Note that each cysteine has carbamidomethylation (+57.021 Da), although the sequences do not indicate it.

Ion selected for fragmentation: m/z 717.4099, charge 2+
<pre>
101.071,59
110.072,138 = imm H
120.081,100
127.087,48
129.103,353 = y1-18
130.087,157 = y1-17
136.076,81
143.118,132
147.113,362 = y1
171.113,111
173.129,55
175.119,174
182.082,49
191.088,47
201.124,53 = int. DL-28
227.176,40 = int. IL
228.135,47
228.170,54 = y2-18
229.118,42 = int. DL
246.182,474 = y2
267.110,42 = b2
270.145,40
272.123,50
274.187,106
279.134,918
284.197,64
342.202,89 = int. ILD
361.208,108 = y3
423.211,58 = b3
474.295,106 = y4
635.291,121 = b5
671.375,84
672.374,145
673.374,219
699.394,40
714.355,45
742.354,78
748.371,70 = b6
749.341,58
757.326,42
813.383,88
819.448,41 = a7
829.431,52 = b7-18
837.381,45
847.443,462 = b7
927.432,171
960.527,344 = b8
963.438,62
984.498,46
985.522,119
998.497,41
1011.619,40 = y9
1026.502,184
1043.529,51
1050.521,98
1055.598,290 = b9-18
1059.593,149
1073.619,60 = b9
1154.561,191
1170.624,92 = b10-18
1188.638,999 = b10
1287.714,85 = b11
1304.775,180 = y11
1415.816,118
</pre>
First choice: EHRPDLVILDVK
Est. probability: 0.99
Formula: C64H108N18O19
Calculated monoisotopic mass: 1432.8038 Da
Precursor error: +1.0 ppm
Explained intensity: 54%
Cleavages seen: 10 of 11
Protein match: Transcriptional regulatory protein pdtaR (pdtaR, A0ABY3Z930)
Residues: 65-76
Species: Streptomyces rimosus
Order not shown by the fragments: P4-D5

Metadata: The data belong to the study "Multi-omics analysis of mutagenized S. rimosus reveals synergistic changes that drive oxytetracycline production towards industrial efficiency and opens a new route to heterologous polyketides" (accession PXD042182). The sample was prepared from Streptomyces rimosus subsp. rimosus. Sample details: material: cells. Cleaved with trypsin. Run on Q Exactive HF. Fragment m/z values are singly charged equivalents where a charge could be assigned, and as recorded otherwise.